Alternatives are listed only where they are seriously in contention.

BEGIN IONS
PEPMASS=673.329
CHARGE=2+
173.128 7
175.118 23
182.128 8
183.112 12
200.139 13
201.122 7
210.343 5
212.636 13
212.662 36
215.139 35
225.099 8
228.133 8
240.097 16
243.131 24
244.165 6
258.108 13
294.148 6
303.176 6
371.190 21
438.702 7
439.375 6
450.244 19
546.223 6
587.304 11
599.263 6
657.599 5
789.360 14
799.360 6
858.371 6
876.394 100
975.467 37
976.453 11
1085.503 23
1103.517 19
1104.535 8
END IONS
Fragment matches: y1 at 175.118, int QV-CO at 200.139, a2 at 215.139, int SH at 225.099, int QV at 228.133, int EQ-H2O at 240.097, b2 at 243.131, int EQ at 258.108, y2 at 303.176, b3 at 371.190, y7^2 at 438.702, y3 at 450.244, y4 at 587.304, y6 at 789.360, y7 at 876.394, y8 at 975.467, y9-H2O at 1085.503, y9 at 1103.517
Likeliest peptide: LEQVSDSHFQR
Estimated confidence: almost certain, 99%
Modifications: none; Calculated mass: 1344.6422 Da; Explained intensity: 72%; Order taken from the database: L1-E2, D6-S7

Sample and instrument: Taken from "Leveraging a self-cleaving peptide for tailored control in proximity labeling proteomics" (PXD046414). Sampled organism(s): Homo sapiens. The sample: material: cells; extract: streptavidin pull-down of biotinylated proteins. The digestion used trypsin. The mass spectrometer used for acquisition was Q Exactive HF. Peaks come from MaxQuant's processed lists, in which most multiply charged fragments are given as 1+.